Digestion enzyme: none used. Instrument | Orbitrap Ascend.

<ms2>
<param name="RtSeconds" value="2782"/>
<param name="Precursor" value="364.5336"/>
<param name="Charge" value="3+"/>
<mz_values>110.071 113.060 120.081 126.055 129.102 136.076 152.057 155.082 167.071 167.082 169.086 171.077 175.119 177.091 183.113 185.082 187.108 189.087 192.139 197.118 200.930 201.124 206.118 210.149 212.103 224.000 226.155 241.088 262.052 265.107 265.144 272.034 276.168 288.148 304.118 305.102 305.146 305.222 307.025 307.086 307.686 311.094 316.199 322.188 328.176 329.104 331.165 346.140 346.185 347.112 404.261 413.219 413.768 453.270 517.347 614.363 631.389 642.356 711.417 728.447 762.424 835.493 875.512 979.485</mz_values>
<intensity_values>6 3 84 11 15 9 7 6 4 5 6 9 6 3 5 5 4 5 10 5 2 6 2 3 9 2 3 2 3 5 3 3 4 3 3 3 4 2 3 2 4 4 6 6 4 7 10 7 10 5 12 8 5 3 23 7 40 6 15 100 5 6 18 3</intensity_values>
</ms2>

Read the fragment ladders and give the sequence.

A precursor at m/z 364.5336 with charge 3+ means a neutral mass of 1090.579 Da.

y-ion series, C-terminus onward, starting at 19.018 (water plus a proton):
y1 175.119: +156.101 = R
y2 276.168: +101.049 = T
y3 404.261: +128.093 = K
y4 517.347: +113.086 = L/I
y5 631.389: +114.042 = N
y6 728.447: +97.058 = P
y7 875.512: +147.065 = F
Remaining mass between the last y ion and MH+: 216.07 = possibly C + L/I, or D + T, or E + S

Sequence with mass gaps: <216.07>FPNLKTR. Leu and Ile weigh the same, so both are written L.

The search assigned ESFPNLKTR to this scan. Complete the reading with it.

ES weighs 216.075, for the gap of 216.07.
Total: 1090.577 Da calculated, 1090.579 Da from the precursor.

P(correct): 99%
Peak annotations:
  120.081 immonium F
  175.119 y(1)
  189.087 a(2)
  212.103 PN internal
  276.168 y(2)
  307.686 y(5)-NH3++
  316.199 y(5)++
  346.140 b(3)-H2O
  404.261 y(3)
  517.347 y(4)
  614.363 y(5)-NH3
  631.389 y(5)
  711.417 y(6)-NH3
  728.447 y(6)
  875.512 y(7)